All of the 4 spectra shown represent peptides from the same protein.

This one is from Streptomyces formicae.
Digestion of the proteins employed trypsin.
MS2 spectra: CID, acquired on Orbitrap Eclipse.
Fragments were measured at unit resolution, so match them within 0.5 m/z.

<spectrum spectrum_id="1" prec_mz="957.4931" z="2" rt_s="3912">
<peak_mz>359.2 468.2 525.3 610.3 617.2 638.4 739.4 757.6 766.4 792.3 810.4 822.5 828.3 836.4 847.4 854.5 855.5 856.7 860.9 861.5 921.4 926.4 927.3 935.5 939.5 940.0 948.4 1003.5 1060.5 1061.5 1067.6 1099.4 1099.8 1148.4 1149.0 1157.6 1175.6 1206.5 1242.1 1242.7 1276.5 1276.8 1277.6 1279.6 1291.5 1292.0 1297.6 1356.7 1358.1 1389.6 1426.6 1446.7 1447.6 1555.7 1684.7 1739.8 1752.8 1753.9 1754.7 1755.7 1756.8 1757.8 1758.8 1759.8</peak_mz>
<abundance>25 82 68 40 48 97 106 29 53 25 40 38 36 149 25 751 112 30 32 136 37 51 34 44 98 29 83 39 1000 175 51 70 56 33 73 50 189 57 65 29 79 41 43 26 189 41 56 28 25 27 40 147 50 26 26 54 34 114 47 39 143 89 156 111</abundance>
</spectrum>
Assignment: [+304.2071]-YGLTDGGVTEEELAR - high, 99%
Explained peaks:
* 359.2 = y3
* 617.2 = y5
* 847.4 = y7
* 1003.5 = y9
* 1060.5 = y10
* 1175.6 = y11
* 1276.5 = y12
* 1389.6 = y13
* 1446.7 = y14
* 468.2 = b1
* 525.3 = b2
* 638.4 = b3
* 739.4 = b4
* 854.5 = b5
* 1067.6 = b8
* 1297.6 = b10
* 1426.6 = b11
* 1555.7 = b12
* 1739.8 = b14
* 1157.6 = y11-H2O
* 836.4 = b5-H2O
* 1279.6 = b10-H2O
* 610.3 = a3
* 948.4 = prec-H2O²⁺
* 855.5 = b5 isotope
* 1061.5 = y10 isotope
* 1447.6 = y14 isotope

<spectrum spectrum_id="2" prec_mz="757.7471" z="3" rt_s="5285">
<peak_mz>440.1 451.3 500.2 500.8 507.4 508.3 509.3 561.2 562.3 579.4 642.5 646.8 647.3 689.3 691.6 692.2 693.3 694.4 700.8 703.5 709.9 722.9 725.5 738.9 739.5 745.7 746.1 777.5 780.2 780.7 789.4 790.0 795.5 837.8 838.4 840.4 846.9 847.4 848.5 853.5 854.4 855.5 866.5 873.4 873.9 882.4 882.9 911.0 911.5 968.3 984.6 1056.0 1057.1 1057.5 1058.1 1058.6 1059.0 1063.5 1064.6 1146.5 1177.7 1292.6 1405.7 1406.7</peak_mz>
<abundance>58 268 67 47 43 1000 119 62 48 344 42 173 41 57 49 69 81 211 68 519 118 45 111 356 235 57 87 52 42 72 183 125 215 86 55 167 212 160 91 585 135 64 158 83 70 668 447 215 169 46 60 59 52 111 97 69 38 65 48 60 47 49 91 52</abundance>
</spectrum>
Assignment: [+304.2071]-AWYQPLNDIATDAGK[+304.2071] - high, 99%
Explained peaks:
* 451.3 = y1
* 508.3 = y2
* 579.4 = y3
* 694.4 = y4
* 795.5 = y5
* 866.5 = y6
* 709.9 = y11²⁺
* 725.5 = b3
* 853.5 = b4
* 1063.5 = b6
* 1177.7 = b7
* 1292.6 = b8
* 646.8 = b8²⁺
* 1405.7 = b9
* 703.5 = b9²⁺
* 738.9 = b10²⁺
* 789.4 = b11²⁺
* 882.4 = b13²⁺
* 911.0 = b14²⁺
* 777.5 = y5-H2O
* 873.4 = b13-H2O²⁺
* 509.3 = y2 isotope
* 854.4 = b4 isotope
* 1064.6 = b6 isotope
* 1406.7 = b9 isotope

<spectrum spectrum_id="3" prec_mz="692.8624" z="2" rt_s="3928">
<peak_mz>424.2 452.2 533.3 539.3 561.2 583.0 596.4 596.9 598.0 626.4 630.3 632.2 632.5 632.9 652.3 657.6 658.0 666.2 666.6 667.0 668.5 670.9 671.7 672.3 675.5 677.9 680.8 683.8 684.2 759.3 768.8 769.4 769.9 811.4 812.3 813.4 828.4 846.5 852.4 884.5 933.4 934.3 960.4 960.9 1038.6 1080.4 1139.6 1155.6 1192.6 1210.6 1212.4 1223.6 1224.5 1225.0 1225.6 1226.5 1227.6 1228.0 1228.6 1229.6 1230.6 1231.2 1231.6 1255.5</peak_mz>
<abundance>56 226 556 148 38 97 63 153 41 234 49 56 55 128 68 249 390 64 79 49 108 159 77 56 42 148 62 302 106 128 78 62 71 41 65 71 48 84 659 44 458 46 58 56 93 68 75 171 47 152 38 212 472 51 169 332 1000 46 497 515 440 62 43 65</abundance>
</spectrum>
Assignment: [+304.2071]-FSSPEWTAR - high, 99%
Explained peaks:
* 533.3 = y4
* 759.3 = y6
* 846.5 = y7
* 933.4 = y8
* 452.2 = b1
* 539.3 = b2
* 626.4 = b3
* 852.4 = b5
* 1038.6 = b6
* 1139.6 = b7
* 1210.6 = b8
* 828.4 = y7-H2O
* 1192.6 = b8-H2O
* 424.2 = a1
* 683.8 = prec-H2O²⁺
* 934.3 = y8 isotope

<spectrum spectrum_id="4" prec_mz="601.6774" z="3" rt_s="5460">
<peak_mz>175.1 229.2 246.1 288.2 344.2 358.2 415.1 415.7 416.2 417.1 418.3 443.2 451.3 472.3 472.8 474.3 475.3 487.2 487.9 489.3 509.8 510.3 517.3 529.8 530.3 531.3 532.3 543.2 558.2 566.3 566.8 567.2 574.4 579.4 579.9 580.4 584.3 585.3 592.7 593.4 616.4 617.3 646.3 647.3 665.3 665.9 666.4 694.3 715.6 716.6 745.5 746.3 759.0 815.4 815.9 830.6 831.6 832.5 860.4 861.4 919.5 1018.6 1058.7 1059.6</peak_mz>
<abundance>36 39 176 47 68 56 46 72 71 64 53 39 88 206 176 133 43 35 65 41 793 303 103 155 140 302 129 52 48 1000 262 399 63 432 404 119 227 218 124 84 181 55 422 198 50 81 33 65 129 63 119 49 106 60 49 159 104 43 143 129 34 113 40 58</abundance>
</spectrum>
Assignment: [+304.2071]-LVVVDLDVDGGELR - high, 99%
Explained peaks:
* 175.1 = y1
* 288.2 = y2
* 474.3 = y4
* 531.3 = y5
* 646.3 = y6
* 745.5 = y7
* 860.4 = y8
* 487.2 = y9²⁺
* 517.3 = b2
* 616.4 = b3
* 715.6 = b4
* 830.6 = b5
* 472.3 = b6²⁺
* 1058.7 = b7
* 529.8 = b7²⁺
* 579.4 = b8²⁺
* 665.3 = b10²⁺
* 489.3 = a2
* 475.3 = y4 isotope
* 532.3 = y5 isotope
* 617.3 = b3 isotope
* 647.3 = y6 isotope
* 716.6 = b4 isotope
* 746.3 = y7 isotope
* 831.6 = b5 isotope

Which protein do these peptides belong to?
Lipoate-protein ligase A (KY5_6762c, A0A291QJ03).

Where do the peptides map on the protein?
LVVVDLDVDGGELR (12-25), AWYQPLNDIATDAGK (224-238), YGLTDGGVTEEELAR (321-335), FSSPEWTAR (344-352).

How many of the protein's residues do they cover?
53 out of 354 residues (15%).